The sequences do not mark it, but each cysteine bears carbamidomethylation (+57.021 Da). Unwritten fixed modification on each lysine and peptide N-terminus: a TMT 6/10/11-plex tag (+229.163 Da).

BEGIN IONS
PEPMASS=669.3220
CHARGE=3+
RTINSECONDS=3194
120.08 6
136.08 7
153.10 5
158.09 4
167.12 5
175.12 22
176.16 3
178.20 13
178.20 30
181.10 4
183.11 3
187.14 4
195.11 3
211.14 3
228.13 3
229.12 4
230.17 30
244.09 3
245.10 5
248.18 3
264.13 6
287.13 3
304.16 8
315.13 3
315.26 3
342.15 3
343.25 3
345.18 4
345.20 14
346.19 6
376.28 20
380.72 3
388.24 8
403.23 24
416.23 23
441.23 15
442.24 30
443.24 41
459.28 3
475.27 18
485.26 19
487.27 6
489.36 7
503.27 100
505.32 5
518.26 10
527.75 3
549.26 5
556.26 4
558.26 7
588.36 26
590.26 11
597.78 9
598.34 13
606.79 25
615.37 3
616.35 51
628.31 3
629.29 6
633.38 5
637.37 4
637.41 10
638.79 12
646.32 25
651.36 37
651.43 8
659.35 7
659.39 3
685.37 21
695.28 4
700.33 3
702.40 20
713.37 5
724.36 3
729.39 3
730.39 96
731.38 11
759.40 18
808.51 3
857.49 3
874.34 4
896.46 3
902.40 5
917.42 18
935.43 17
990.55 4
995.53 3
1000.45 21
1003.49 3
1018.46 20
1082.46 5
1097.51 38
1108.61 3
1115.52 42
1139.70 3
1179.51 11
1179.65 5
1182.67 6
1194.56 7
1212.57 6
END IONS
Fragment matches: 158.09 -> y1-NH3, 167.12 -> internal-PP-CO, 175.12 -> y1, 195.11 -> internal-PP, 228.13 -> internal-IN, 229.12 -> internal-VE, 230.17 -> whole tag, 244.09 -> internal-QD, 287.13 -> y2-NH3, 304.16 -> y2, 345.20 -> b1, 388.24 -> a2, 403.23 -> y3, 416.23 -> b2, 475.27 -> a3, 485.26 -> b3-H2O, 503.27 -> b3, 518.26 -> y4, 588.36 -> a4, 590.26 -> y9++, 598.34 -> b4-H2O, 616.35 -> b4, 628.31 -> y5-H2O, 629.29 -> y5-NH3, 638.79 -> y10++, 646.32 -> y5, 702.40 -> a5, 713.37 -> b5-NH3, 730.39 -> b5, 759.40 -> y6, 902.40 -> y7-NH3, 1082.46 -> y8, 1179.51 -> y9
Ranked matches: {"DASINPPM(diox)CLQDVER": 0.90}
Elemental formula: C79[13C]4H137N22[15N]O30S2 | Calculated monoisotopic mass: 2004.9448 Da | Matched intensity: 49% | Bonds covered: 13 of 14 | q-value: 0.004 | From protein: Carboxylesterase 3A (Ces3a, Q63880) | Residues: 92-106 | Taxon: Mus musculus | Observed mass: 2004.944 Da | Residues the ladder does not order: M8-C9

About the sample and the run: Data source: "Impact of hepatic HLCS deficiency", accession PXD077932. The sample was prepared from Mus musculus. Sample details: run type: fraction series; material: liver; genotype: Hlcs floxed; time: 24 h fasted; tmt mix: eGFP-injected control and iCre-injected Hlcs liver knockout; fraction: 10. Proteolysis was carried out with trypsin. MS2 spectra: HCD, acquired on Orbitrap Fusion Lumos.